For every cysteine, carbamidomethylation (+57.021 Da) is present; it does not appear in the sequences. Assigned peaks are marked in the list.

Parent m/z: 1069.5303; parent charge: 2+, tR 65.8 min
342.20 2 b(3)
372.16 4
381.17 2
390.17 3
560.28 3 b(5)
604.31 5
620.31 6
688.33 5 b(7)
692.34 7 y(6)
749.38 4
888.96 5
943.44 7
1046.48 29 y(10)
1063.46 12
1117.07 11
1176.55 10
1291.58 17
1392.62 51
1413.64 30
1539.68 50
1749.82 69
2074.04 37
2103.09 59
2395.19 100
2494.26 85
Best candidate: (+27.99)-TVLM(+15.99)AAGLYKPAADSPDFAR
Chance of being right: 35%
Precursor neutral mass: 2137.046 Da

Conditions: Species: Chlamydomonas reinhardtii. Conditions of this sample: material: cells, membrane-enriched pellet; treatment: control (UV-B blocked); time: 16 h; medium: High Salt Medium. The proteins were cleaved with trypsin. Mass spectrometer: Q Exactive HF.